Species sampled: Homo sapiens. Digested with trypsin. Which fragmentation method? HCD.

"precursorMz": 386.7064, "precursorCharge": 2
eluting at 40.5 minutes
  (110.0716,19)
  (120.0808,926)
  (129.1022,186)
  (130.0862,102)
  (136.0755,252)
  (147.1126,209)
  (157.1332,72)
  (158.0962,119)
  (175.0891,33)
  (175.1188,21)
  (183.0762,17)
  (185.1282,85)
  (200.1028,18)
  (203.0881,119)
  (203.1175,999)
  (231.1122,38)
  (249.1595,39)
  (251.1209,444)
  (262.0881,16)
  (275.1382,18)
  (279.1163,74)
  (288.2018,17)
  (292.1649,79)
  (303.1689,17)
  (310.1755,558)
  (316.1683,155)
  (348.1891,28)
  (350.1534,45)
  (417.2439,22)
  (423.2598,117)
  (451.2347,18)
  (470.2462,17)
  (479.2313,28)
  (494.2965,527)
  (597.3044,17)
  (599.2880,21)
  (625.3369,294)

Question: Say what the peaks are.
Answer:
147.1126: y1 +K
310.1755: y2 +Y
423.2598: y3 +L
494.2965: y4 +A
625.3369: y5 +M
279.1163: b2 +FM
350.1534: b3 +A
129.1022: y1-H2O
130.0862: y1-NH3
292.1649: y2-H2O
251.1209: a2
157.1332: internal AL-CO
185.1282: internal AL
316.1683: internal MAL
348.1891: internal ALY
479.2313: internal MALY
120.0808: imm(F)
136.0755: imm(Y)

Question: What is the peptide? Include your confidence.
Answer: {"FMALYK": "99%"}

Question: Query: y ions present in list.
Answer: y1, y2, y3, y4 and y5.

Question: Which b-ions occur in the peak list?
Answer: b2 and b3.

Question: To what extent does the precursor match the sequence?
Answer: With a calculated m/z of 386.7067, the error comes to -0.9 ppm.